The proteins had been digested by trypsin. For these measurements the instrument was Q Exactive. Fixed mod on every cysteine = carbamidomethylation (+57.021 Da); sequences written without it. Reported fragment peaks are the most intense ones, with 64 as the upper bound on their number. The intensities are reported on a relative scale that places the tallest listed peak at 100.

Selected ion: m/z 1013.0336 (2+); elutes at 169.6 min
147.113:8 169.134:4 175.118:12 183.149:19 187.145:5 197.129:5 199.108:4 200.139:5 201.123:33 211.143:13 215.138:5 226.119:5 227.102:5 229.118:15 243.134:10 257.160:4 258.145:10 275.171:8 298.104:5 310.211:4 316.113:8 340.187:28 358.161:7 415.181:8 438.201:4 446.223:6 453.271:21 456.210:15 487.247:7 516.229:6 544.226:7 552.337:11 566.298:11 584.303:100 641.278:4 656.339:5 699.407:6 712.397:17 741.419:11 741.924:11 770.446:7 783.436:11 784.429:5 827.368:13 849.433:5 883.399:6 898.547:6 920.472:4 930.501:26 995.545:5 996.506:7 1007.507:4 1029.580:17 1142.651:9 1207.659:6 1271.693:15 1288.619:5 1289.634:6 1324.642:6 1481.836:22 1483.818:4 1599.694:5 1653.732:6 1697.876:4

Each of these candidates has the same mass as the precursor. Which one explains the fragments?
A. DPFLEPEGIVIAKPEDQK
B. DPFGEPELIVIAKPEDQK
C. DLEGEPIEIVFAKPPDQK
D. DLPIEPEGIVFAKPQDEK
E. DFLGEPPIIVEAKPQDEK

DLEGEPIEIVFAKPPDQK, candidate C. Match counts for b and y ions: 3 for A, 2 for B, 18 for C, 2 for D and 1 for E.

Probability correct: 0.99
Peak labels: y1 147.113, int. PI-CO 183.149, int. EP-CO 199.108, int. AK 200.139, a2 201.123, int. PI 211.143, int. LE-CO 215.138, int. EP 227.102, b2 229.118, int. LE 243.134, y2-H2O 257.160, y2-NH3 258.145, y2 275.171, int. EGE-H2O 298.104, int. EGE 316.113, int. EPI 340.187, b3 358.161, b4 415.181, int. PPDQ 438.201, int. PIEI 453.271, y4 487.247, a5 516.229, b5 544.226, int. PIEIV 552.337, y5-H2O 566.298, y5 584.303, b6 641.278, int. PIEIVF 699.407, y6 712.397, y13^2 741.419, y13^2+i 741.924, y7 783.436, b8 883.399, y8 930.501, y9 1029.580, y10 1142.651, y11 1271.693, y13 1481.836